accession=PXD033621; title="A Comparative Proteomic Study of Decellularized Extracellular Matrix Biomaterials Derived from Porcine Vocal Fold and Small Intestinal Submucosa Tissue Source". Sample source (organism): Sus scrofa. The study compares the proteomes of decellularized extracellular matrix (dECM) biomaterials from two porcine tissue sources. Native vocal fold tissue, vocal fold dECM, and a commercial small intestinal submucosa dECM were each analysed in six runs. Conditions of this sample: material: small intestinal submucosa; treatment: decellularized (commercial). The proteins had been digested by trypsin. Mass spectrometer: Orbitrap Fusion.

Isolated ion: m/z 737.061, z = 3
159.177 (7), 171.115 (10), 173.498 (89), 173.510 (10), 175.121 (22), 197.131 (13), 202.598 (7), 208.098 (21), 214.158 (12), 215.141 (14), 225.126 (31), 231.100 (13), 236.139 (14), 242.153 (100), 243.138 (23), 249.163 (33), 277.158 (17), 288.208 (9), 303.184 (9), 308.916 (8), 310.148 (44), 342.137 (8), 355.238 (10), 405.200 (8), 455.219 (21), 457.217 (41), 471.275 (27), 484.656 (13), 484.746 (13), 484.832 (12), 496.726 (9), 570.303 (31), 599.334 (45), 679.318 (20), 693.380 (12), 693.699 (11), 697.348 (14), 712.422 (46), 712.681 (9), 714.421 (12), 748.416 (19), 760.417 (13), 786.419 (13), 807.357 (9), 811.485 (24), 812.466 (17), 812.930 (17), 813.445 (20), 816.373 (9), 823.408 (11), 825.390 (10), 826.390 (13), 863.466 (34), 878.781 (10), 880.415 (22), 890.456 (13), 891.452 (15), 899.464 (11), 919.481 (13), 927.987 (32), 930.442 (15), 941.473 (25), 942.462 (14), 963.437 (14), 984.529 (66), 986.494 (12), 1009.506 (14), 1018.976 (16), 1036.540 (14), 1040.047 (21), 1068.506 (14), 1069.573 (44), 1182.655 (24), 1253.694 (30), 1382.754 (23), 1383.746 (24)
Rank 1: LQLETEIEALKEELLFM[Dioxidation]K (fairly high, 90%)
Modifications: dioxidation on M17 | Formula: C99H165N21O33S | Matched intensity: 38% | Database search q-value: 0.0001 | Source protein: Keratin 18 (KRT18, A0A5G2RBD3) | Protein positions: 190-207 | Residues whose order the peaks leave open: L1-Q2, T5-E6, I7-E8, E12-L14, M17-K18
Labelled peaks:
a2 214.158
b2-NH3 225.126
b2 242.153
y2 310.148
b3 355.238
y3 457.217
y4 570.303
b6-NH3 697.348
y12++ 748.416
y14++ 863.466
y15-NH3++ 919.481
y15++ 927.987
y7 941.473
y16++ 984.529
y17-NH3++ 1040.047
y8 1069.573
y9 1182.655
y10 1253.694